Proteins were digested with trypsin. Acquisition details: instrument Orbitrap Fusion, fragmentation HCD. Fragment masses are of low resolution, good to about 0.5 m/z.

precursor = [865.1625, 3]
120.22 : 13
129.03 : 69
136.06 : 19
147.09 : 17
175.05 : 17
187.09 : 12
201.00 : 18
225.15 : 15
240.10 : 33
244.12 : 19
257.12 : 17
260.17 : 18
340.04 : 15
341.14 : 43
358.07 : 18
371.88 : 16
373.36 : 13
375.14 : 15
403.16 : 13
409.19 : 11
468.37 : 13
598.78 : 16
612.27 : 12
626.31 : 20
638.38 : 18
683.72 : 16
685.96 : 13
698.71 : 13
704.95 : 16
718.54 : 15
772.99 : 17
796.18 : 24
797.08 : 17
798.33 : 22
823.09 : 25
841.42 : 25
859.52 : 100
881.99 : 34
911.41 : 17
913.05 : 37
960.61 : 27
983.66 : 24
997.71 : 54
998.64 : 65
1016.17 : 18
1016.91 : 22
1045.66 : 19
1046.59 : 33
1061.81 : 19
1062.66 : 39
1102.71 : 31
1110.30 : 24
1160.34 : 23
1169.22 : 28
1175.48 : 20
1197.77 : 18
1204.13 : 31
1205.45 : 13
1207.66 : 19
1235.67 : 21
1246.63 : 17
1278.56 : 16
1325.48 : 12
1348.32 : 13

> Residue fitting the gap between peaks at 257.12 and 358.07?
The spacing of 100.95 matches threonine (T), whose residue mass is 101.05.

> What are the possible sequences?
QQTLQGLSFPLRPQAEEAILLLK
Conf.: almost certain, 99%

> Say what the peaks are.
859.52 p-H2O+++ | 129.03 y1-H2O or b2++ | 997.71 b18++ or y18++ | 341.14 b3-NH3 | 913.05 y16++ | 240.10 b2-NH3 | 1169.22 y21++ | 796.18 y14++ | 1160.34 y21-H2O++ | 798.33 b14++ | 1045.66 b19-H2O++ | 358.07 b3 | 638.38 b6-H2O | 260.17 y2 | 147.09 y1 | 257.12 b2 | 468.37 y4-H2O | 120.22 immonium F | 373.36 y3

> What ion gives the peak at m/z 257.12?
The ion at m/z 257.12 is b2, corresponding to the first 2 residues (QQ), charge 1+.